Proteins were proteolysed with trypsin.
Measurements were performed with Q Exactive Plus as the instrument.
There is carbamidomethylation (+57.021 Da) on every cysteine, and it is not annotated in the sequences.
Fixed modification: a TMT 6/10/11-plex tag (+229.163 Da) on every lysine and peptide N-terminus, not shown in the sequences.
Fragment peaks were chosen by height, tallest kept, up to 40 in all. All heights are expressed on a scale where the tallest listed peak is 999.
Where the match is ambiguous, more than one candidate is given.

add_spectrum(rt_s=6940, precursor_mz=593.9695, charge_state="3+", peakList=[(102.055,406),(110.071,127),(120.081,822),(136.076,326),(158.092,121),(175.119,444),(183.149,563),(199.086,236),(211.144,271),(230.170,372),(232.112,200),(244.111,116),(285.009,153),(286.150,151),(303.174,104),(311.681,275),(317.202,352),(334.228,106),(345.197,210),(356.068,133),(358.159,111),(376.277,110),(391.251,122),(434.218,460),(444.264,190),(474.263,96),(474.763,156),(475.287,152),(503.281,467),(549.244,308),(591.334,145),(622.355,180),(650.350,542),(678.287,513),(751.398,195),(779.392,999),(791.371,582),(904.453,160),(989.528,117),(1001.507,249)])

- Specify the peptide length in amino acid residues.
  Residues: 12.

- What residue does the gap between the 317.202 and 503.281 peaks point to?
  Observed 186.079, residue mass 186.079, matched to tryptophan (W).

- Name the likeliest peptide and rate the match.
  SWFEPLLEDMQR (99%)

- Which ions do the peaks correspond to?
  102.055 is E immonium | 120.081 is F immonium | 158.092 is y1-NH3 | 175.119 is y1 | 183.149 is internal-PL-CO | 211.144 is internal-PL | 230.170 is cleaved tag | 286.150 is y2-NH3 | 303.174 is y2 | 317.202 is b1 | 358.159 is internal-LED | 434.218 is y3 | 475.287 is a2 | 503.281 is b2 | 549.244 is y4 | 622.355 is a3 | 650.350 is b3 | 678.287 is y5 | 751.398 is a4 | 779.392 is b4 | 791.371 is y6 | 904.453 is y7 | 989.528 is b6 | 1001.507 is y8